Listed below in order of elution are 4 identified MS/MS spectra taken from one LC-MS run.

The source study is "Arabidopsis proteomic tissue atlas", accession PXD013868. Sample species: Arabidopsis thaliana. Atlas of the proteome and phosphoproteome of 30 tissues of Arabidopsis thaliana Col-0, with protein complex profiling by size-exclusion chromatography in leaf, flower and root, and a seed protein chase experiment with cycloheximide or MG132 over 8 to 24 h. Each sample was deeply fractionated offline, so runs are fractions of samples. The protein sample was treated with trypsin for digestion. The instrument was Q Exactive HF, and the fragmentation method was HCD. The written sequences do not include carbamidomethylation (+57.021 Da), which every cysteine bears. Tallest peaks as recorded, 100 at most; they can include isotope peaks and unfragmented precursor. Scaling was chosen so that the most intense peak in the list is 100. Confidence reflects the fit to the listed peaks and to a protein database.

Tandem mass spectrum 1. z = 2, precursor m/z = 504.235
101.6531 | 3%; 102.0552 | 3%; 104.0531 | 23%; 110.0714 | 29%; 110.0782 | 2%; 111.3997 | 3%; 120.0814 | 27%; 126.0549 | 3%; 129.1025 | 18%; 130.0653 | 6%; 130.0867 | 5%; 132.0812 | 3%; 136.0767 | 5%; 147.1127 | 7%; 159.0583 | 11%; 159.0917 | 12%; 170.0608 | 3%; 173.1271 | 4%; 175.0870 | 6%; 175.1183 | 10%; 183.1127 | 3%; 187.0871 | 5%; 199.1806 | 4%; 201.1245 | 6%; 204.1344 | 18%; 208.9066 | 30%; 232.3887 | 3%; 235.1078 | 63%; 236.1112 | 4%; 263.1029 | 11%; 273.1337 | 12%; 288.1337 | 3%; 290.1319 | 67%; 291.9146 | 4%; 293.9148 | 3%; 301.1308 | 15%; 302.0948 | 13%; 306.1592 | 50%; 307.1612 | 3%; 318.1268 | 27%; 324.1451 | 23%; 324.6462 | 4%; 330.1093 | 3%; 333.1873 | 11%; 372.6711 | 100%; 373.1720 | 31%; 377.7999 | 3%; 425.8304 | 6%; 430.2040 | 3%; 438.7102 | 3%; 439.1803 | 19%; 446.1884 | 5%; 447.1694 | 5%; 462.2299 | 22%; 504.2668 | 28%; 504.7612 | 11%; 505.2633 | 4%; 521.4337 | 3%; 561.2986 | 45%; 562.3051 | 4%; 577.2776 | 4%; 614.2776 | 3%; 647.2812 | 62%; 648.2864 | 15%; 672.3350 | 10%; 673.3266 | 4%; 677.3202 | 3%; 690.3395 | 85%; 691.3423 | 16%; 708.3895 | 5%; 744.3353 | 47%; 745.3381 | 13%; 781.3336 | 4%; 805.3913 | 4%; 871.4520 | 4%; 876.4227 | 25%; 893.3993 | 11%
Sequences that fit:
1. MWEVETGR - confident
Calculated monoisotopic mass: 1006.4542 Da
Fragment annotation:
ion	m/z
y6	690.3395
a2	290.1319
y5	561.2986
b2	318.1268
y7	876.4227
Imm-M	104.0531
y4	462.2299
y6 13C	691.3423
Imm-W	159.0917
y3	333.1873
y1	175.1183
y6-H2O	672.3350
b3	447.1694
y5 13C	562.3051
Imm-E	102.0552
y7(2+)	438.7102
y7-NH3(2+)	430.2040
Further peaks fit a co-eluting peptide: HYYLLDGK [z=2] - y1 147.1127, y2 204.1344, b2 301.1308, b4 577.2776, y6 708.3895, b6 805.3913, y7 871.4520

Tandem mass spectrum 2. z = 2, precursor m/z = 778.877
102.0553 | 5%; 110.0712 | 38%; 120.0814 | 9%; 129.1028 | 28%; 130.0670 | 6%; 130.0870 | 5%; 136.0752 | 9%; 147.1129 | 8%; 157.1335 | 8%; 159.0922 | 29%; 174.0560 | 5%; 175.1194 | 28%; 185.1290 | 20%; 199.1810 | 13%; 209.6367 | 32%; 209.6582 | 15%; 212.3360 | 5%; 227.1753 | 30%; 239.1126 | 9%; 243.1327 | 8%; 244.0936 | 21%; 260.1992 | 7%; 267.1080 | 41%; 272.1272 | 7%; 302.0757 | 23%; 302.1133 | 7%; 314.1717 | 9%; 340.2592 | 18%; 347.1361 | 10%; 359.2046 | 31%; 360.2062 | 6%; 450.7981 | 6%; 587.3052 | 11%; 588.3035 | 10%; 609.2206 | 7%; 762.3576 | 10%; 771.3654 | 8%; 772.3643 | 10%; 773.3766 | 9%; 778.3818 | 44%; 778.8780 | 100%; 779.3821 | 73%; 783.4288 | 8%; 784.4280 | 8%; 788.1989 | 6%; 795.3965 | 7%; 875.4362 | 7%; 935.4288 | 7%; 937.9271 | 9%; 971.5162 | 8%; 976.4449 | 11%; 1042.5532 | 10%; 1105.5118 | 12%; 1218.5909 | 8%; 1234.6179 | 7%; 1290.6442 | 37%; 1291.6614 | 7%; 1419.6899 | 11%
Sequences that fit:
1. HEGSASIIGGYFYR - fairly confident
Calculated monoisotopic mass: 1555.7419 Da
Fragment annotation:
ion	m/z
prec(2+)	778.8780
prec(2+) 13C	779.3821
b2	267.1080
Imm-H	110.0712
y12	1290.6442
y1	175.1194
y13	1419.6899
y6	762.3576
Imm-F	120.0814
Imm-Y	136.0752
a2	239.1126
b8	795.3965
y7	875.4362
Imm-E	102.0553

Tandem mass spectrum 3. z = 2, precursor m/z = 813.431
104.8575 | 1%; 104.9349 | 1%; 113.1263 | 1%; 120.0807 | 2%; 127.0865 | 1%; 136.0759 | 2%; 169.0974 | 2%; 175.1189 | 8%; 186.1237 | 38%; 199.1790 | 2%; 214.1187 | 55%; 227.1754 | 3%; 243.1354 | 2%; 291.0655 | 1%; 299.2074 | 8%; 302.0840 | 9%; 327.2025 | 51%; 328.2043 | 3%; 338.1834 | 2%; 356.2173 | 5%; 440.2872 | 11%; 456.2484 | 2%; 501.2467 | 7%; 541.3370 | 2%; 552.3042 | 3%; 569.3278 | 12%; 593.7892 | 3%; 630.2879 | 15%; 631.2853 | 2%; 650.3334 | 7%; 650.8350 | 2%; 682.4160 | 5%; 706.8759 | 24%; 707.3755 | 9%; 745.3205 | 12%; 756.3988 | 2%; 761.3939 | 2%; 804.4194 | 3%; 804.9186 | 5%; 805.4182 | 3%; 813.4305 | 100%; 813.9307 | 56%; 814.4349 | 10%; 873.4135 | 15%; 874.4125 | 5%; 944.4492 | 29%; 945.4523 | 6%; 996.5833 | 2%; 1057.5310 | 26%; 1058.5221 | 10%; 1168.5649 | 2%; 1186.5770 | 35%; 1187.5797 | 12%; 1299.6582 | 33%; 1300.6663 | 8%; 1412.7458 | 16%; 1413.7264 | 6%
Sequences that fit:
1. NVLLELAKDEYYR - confident
Calculated monoisotopic mass: 1624.8461 Da
Fragment annotation:
ion	m/z
prec(2+)	813.4305
prec(2+) 13C	813.9307
b2	214.1187
b3	327.2025
a2	186.1237
y9	1186.5770
y10	1299.6582
y7	944.4492
y8	1057.5310
y11(2+)	706.8759
y11	1412.7458
y4	630.2879
y6	873.4135
b5	569.3278
y9 13C	1187.5797
y5	745.3205
b4	440.2872
prec(2+) 13C2	814.4349
y11(2+) 13C	707.3755
y10 13C	1300.6663
a3	299.2074
y1	175.1189
y3	501.2467
y10(2+)	650.3334
y7 13C	945.4523
y6 13C	874.4125
internal LLE	356.2173
b6	682.4160
prec-NH3(2+)	804.9186
internal LL	227.1754
b5-NH3	552.3042
y9(2+)	593.7892
prec-NH3(2+) 13C	805.4182
b3 13C	328.2043
prec-H2O(2+)	804.4194
b9	996.5833
internal LL-CO	199.1790
y10(2+) 13C	650.8350
y2	338.1834
y9-H2O	1168.5649
internal LE	243.1354
Imm-Y	136.0759
a5	541.3370
y4 13C	631.2853

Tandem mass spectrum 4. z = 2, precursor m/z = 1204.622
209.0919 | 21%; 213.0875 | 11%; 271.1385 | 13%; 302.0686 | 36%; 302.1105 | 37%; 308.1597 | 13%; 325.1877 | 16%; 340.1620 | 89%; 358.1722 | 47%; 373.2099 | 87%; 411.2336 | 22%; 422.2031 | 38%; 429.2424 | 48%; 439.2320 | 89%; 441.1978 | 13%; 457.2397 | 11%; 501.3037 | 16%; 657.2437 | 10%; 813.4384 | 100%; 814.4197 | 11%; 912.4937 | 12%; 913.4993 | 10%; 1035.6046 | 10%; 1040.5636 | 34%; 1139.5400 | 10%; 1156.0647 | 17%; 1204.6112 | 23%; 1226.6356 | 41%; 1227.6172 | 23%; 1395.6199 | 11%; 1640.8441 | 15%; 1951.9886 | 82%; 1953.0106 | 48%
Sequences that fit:
1. GVNSVPDVEATLWQVPETLPEK - fairly confident
Calculated monoisotopic mass: 2407.2271 Da
Fragment annotation:
ion	m/z
y7	813.4384
b4-H2O	340.1620
b5-H2O	439.2320
y3	373.2099
y17	1951.9886
a5	429.2424
b4	358.1722
y10	1226.6356
y9	1040.5636
prec(2+)	1204.6112
internal QVP	325.1877
y14	1640.8441
internal PDVE	441.1978
b3	271.1385
y8	912.4937
internal PD	213.0875
b5	457.2397
y8 13C	913.4993